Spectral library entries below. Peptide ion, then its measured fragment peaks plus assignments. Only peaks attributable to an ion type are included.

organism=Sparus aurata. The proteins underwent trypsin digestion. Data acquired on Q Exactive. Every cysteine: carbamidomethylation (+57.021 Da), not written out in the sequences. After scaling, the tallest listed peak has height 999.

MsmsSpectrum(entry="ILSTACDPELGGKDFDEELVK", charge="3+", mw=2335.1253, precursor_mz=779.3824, mz=np.array([199.18,227.17,788.40,1236.61,1576.79,1055.99,171.08,1575.78,994.47,1055.48,246.18,879.45,617.35,1349.69,1179.58,276.06,488.31,189.09,420.16,359.26]), intensity=np.array([999,324,308,294,265,264,200,168,165,141,133,118,118,114,99,97,90,83,79,72]), assignment=["a2","b2","y14++","y11","y14 iso1","y19++ iso1","internal-ST-H2O","y14","y8","y19++","y2","y7","y5","y12","y10","internal-CD","y4","internal-ST","internal-STAC","y3"])
Reliability: near certain